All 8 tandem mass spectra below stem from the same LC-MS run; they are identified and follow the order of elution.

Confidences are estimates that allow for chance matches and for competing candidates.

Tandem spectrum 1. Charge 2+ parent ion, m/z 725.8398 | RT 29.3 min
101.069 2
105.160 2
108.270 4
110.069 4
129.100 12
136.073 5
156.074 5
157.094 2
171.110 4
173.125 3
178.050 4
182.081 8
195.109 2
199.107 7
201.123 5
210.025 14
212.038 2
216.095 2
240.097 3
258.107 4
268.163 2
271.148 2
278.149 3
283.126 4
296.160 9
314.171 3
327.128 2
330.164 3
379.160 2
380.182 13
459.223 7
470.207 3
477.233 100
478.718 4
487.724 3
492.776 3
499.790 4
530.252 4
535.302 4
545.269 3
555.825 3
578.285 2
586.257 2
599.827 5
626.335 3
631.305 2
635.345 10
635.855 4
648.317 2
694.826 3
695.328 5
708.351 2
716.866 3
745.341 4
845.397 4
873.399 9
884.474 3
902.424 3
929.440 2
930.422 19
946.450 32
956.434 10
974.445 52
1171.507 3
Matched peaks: y1 (182.081), y2 (283.126), y3 (380.182), y4 (477.233), y5 (578.285), b2 (271.148), b4 (530.252), b5 (631.305), b6 (745.341), b7 (873.399), b8 (974.445), b8^2+ (487.724), y4-18 (459.223), b8-18 (956.434), b8-18^2+ (478.718), a7 (845.397), a8 (946.450), internal TP (199.107), internal TPP-18 (278.149), internal TPP (296.160), immonium Y (136.073)
Rank 1: NRMQTNQTPPTY
Assignment confidence: 0.99
Explained intensity: 61%
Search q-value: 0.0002
Observed mass: 1449.665 Da

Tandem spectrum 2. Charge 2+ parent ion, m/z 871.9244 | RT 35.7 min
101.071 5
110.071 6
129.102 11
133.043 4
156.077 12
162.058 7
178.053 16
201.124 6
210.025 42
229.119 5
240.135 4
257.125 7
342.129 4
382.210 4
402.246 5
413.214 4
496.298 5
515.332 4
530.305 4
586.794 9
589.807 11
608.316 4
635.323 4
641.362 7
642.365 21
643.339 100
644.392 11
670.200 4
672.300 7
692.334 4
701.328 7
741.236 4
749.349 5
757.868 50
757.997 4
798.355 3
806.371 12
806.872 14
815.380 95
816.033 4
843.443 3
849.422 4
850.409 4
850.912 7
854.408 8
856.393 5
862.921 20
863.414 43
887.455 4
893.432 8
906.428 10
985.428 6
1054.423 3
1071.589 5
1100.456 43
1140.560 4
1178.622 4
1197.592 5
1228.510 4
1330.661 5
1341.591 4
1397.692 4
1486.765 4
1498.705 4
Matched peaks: y3 (402.246), y4 (515.332), y7 (887.455), y11^2+ (643.339), y14^2+ (757.868), b2 (229.119), b9 (856.393), b10 (985.428), b11 (1100.456), b12 (1228.510), b13 (1341.591), b15^2+ (806.371), y9-17 (1140.560), y10-17 (1197.592), y12-17^2+ (692.334), y14-17^2+ (749.349), a2 (201.124), prec-18^2+ (862.921), prec-17^2+ (863.414), immonium Q (101.071), b15^2+ iso1 (806.872)
Rank 1: VEGGDAGNREDQINRL
Assignment confidence: 0.99
Explained intensity: 47%
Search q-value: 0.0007
Observed mass: 1741.834 Da

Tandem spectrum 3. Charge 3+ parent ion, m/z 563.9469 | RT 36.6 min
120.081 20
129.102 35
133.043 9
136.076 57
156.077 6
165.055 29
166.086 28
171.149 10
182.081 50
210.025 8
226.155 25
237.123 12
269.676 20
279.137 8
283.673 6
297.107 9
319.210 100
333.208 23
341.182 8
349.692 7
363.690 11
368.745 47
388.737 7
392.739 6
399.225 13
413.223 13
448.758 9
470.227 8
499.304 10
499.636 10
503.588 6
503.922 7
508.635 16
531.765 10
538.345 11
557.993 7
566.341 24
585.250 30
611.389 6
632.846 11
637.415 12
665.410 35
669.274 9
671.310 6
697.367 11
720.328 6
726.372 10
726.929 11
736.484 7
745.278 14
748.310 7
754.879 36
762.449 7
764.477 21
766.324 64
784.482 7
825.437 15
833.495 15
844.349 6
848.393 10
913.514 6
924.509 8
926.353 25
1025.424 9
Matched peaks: y1 (182.081), y2 (297.107), y5 (669.274), y6 (766.324), y7 (926.353), y8 (1025.424), b5 (566.341), b5^2+ (283.673), b6 (665.410), b6^2+ (333.208), b7 (764.477), b8 (924.509), b11^2+ (632.846), b12^2+ (697.367), b13^2+ (754.879), y6-18 (748.310), a5 (538.345), a6 (637.415), a7 (736.484), internal PKD (341.182), internal PKDE (470.227), internal PKDED (585.250), immonium C(cam) (133.043), immonium Y (136.076)
Rank 1: [Gln->pyro-Glu]-QRKAVVVC[Carbamidomethyl]PKDEDY
Assignment confidence: 0.99
Explained intensity: 45%
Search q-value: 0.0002
Observed mass: 1688.819 Da

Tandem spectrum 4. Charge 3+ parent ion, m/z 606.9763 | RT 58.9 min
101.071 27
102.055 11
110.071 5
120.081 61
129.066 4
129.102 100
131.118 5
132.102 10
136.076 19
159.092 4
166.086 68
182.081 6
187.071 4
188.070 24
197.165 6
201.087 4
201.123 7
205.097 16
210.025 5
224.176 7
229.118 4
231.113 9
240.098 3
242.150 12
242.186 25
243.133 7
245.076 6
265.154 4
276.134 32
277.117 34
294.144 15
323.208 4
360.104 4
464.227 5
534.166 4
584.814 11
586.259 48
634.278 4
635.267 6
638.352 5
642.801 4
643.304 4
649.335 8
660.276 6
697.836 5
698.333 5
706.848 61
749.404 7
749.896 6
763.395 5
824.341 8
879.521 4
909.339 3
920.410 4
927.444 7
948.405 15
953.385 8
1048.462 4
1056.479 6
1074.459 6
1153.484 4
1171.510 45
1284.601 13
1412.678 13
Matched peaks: y1 (166.086), y2 (294.144), b2 (242.186), b8 (879.521), b11^2+ (584.814), b12^2+ (649.335), b13 (1412.678), b13^2+ (706.848), b14^2+ (763.395), y2-18 (276.134), y2-17 (277.117), b2-18 (224.176), b13-18^2+ (697.836), b13-17^2+ (698.333), internal PPK (323.208), internal DED (360.104), internal PPKSEV (638.352), immonium Q (101.071), immonium E (102.055), immonium F (120.081)
Rank 1: KLPPKSEVSSDEDIQF
Assignment confidence: 0.90
Explained intensity: 46%
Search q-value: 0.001
Observed mass: 1817.907 Da

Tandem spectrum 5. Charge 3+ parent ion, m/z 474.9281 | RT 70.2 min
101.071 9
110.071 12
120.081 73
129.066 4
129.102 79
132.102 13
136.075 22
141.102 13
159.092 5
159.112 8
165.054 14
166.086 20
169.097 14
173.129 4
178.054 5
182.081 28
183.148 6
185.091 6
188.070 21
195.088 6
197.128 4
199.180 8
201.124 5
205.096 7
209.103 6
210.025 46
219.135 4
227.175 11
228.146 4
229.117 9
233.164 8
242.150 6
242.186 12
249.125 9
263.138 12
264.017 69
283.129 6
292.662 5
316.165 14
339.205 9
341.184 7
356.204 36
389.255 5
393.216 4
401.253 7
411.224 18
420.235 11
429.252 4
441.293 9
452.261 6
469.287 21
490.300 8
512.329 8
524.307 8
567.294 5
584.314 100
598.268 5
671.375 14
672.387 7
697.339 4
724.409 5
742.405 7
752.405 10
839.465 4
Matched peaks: y1 (182.081), y2 (283.129), y3 (411.224), y4 (524.307), y5 (671.375), y6 (742.405), y7 (839.465), y7^2+ (420.235), b2 (228.146), b3 (356.204), b4 (469.287), b5 (584.314), b5^2+ (292.662), b6^2+ (341.184), b7 (752.405), y3-18 (393.216), y6-18 (724.409), b4-17 (452.261), b5-17 (567.294), a4 (441.293), internal PA-28 (141.102), internal PA (169.097), internal LD-28 (201.124), internal LD (229.117), internal QL (242.150), internal IK (242.186), internal PAF (316.165), internal FIK (389.255), internal PAFI (429.252), internal FIKT (490.300), immonium Q (101.071), immonium F (120.081), immonium Y (136.075)
Rank 1: RAQLDPAFIKTY
Assignment confidence: 0.99
Explained intensity: 54%
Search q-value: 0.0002
Observed mass: 1421.762 Da

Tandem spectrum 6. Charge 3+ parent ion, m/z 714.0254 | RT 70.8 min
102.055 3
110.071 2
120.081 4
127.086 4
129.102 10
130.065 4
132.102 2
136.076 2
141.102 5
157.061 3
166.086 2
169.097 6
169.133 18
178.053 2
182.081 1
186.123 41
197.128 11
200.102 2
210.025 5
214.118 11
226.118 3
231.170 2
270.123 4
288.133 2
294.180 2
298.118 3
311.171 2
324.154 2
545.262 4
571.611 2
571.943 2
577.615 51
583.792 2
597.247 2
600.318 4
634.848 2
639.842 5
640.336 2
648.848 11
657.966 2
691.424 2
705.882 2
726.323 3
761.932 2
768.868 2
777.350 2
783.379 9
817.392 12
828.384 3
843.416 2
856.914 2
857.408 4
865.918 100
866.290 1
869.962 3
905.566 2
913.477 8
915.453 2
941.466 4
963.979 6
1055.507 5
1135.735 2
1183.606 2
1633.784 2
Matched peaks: y1 (166.086), y2 (294.180), y5 (691.424), y13^2+ (768.868), y14 (1633.784), y14^2+ (817.392), y15^2+ (865.918), y16^2+ (915.453), y17^2+ (963.979), b2 (214.118), b3 (311.171), y15-18^2+ (856.914), y15-17^2+ (857.408), a2 (186.123), internal VP-28 (169.133), internal VP (197.128), internal PPE (324.154), internal PPEGSE (597.247), immonium E (102.055), immonium F (120.081)
Rank 1: NVPVPPEGSEANEELRQKF
Assignment confidence: 0.90
Explained intensity: 54%
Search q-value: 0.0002
Observed mass: 2139.054 Da

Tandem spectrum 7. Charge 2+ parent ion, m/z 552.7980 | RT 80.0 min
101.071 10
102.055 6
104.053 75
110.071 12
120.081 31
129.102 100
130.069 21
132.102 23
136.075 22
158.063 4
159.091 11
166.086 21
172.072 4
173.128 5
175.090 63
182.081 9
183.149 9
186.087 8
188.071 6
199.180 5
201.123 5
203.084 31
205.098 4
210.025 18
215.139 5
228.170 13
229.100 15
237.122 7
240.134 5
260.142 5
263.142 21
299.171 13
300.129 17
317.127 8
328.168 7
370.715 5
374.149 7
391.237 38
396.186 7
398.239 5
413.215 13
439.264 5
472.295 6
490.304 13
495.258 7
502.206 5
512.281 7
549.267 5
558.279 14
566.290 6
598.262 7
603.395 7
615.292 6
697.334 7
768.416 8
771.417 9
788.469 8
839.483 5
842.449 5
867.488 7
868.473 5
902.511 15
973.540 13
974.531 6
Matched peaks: y1 (132.102), y2 (263.142), y3 (391.237), y4 (490.304), y5 (603.395), y7 (788.469), y8 (902.511), y9 (973.540), b2 (203.084), b3 (317.127), b4 (374.149), b5 (502.206), b6 (615.292), b8 (842.449), y4-18 (472.295), b6-17 (598.262), b7-17 (697.334), b8-17^2+ (413.215), a2 (175.090), internal NG (172.072), internal AN (186.087), internal VK (228.170), internal KM (260.142), internal GQL (299.171), internal NGQ (300.129), internal GQLV (398.239), immonium Q (101.071), immonium M (104.053)
Rank 1: MANGQLVKML
Assignment confidence: 0.99
Explained intensity: 51%
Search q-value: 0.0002
Observed mass: 1103.581 Da

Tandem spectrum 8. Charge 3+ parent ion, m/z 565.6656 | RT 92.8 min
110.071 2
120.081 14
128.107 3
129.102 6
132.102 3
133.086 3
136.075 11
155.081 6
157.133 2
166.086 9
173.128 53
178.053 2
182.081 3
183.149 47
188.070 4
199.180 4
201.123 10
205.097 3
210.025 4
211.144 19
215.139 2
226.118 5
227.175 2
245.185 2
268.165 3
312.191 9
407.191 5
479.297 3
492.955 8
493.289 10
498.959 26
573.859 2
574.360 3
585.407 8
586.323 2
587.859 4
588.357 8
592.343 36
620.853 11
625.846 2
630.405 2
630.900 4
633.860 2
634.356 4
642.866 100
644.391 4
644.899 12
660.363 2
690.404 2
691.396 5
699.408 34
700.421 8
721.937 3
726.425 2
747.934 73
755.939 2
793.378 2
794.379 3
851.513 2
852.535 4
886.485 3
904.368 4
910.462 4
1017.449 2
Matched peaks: y1 (132.102), y2 (245.185), y5 (585.407), y8^2+ (479.297), y10^2+ (592.343), y11^2+ (642.866), y12^2+ (699.408), y13^2+ (747.934), y13^3+ (498.959), b2 (201.123), y2-18 (227.175), y11-18^2+ (633.860), y11-17^2+ (634.356), y12-18^2+ (690.404), a2 (173.128), internal IP-28 (183.149), internal IP (211.144), internal IT (215.139), internal PIT (312.191)
Rank 1: SIPITPERTDIARLL
Assignment confidence: 0.99
Explained intensity: 68%
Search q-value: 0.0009
Observed mass: 1693.975 Da

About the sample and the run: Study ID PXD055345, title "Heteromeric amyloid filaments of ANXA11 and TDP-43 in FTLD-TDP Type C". The specimen is from Homo sapiens. The sample: material: prefrontal cortex, sarkosyl-insoluble filament extract; clinical group: FTLD-TDP type C; extract: sarkosyl-insoluble, chymotrypsin digest; fraction: 1. Proteins were cut into peptides with chymotrypsin. Instrument: Q Exactive Plus; fragmentation: HCD.